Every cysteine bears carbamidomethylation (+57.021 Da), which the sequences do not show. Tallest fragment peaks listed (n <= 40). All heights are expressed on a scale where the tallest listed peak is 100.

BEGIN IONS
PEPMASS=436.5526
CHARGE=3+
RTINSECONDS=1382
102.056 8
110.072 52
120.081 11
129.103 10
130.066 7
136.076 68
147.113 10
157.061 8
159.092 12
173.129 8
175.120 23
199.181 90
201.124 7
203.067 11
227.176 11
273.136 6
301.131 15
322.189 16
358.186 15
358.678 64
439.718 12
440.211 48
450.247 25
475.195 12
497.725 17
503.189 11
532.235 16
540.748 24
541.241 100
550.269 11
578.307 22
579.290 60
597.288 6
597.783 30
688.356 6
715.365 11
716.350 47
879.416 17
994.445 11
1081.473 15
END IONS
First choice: IISDYHQ(deam)QFR
Assignment confidence: 98%
Mods: deamidation on Q7; Precursor mass error: +4.1 ppm; Protein match: Apolipoprotein B-100 (APOB, P04114); Residues: 4487-4496; Neutral mass: 1306.636 Da; Residues whose order the peaks leave open: none
Ions assigned: imm. H at 110.072, imm. F at 120.081, imm. Y at 136.076, IS-CO internal at 173.129, y1 at 175.120, a2 at 199.181, IS internal at 201.124, SD internal at 203.067, b2 at 227.176, YH-CO internal at 273.136, YH internal at 301.131, y2 at 322.189, y5++ at 358.678, y6++ at 440.211, y3 at 450.247, y7++ at 497.725, SDYH internal at 503.189, y8-H2O++ at 532.235, y8++ at 541.241, y4 at 579.290, y9++ at 597.783, y5 at 716.350, y6 at 879.416, y7 at 994.445, y8 at 1081.473

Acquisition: Origin (species): Homo sapiens. Protein cleavage by trypsin. Ion dissociation was performed by HCD.